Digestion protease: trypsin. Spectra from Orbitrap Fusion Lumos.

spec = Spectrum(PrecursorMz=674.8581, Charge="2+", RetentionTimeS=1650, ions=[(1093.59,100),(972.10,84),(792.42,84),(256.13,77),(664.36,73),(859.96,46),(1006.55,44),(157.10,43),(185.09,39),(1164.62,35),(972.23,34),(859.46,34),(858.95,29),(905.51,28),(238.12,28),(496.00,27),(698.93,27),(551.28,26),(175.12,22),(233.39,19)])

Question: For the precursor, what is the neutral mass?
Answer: That works out to 1347.702 Da: (m/z − 1.00728) × 2.

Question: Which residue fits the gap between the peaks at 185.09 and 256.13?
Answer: Gap: 71.04 | Match: alanine (A) | Residue mass: 71.04

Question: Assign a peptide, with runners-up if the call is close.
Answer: SPASTIQLFGAEK
Certainty: 0.99

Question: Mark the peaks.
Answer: y_10 at 1093.59 | y_7 at 792.42 | b_3 at 256.13 | y_6 at 664.36 | y_9 at 1006.55 | a_2 at 157.10 | b_2 at 185.09 | y_11 at 1164.62 | y_8 at 905.51 | b_3-H2O at 238.12 | y_5 at 551.28

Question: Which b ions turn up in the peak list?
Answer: b2 and b3.

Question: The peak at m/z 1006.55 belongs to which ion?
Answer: m/z 1006.55 is y_9: the last 9 residues (TIQLFGAEK), charge 1+.

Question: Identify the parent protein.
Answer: Nop domain-containing protein (SS50377_11171, V6LVD8), residues 314 to 326.

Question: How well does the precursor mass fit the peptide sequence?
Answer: We calculate m/z 674.8590, so the error is -1.3 ppm.